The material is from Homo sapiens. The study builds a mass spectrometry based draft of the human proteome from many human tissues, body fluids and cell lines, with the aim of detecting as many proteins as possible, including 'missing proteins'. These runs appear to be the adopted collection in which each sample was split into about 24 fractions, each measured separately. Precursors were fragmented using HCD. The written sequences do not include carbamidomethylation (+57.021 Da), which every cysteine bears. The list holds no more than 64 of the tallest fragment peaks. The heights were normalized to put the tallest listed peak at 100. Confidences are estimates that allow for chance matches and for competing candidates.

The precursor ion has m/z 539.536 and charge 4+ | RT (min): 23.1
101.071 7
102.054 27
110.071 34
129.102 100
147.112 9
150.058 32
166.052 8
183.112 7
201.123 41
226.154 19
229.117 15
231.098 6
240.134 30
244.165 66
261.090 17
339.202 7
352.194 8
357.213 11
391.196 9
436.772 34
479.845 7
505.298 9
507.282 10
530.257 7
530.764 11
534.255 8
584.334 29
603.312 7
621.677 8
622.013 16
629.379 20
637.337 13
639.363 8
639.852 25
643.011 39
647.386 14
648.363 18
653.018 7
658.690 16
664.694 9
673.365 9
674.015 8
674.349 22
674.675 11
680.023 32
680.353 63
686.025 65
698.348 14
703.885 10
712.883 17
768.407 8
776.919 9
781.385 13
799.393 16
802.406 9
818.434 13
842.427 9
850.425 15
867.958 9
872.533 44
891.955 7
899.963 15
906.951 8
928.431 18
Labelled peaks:
y1 +K	147.112
y2 +P	244.165
y5 +FQK	647.386
y7 +PK	872.533
y7^2	436.772
y8^2 +H	505.298
y10^2 +GT	584.334
y11^2 +Q	648.363
y12^2 +E	712.883
y13^2 +Q	776.919
y14^2 +M[Oxidation]	850.425
y15^2 +V	899.963
y16^3 +K	643.011
y17^3 +E	686.025
b2 +VE	229.117
b3 +K	357.213
b5 +VM[Oxidation]	603.312
y1-18	129.102
y2-18	226.154
y11-18^2	639.363
y11-17^2	639.852
y12-18^2	703.885
y13-17^2	768.407
y14-64^2	818.434
b3-18	339.202
a2	201.123
internal-PKFQK	629.379
imm(Q)	101.071
imm(E)	102.054
imm(H)	110.071
Peptide matches:
1. VEKVM[Oxidation]QEQGTHPKFQKPK (confidence 0.99)
Modifications: oxidation on M5
Formula: C95H155N27O28S
Calculated monoisotopic mass: 2154.1256 Da
Explained intensity: 61%
Backbone bonds with an ion: 13 of 17
From protein: Myosin-9 (MYH9, P35579)
Species: Homo sapiens
Precursor neutral mass: 2154.115 Da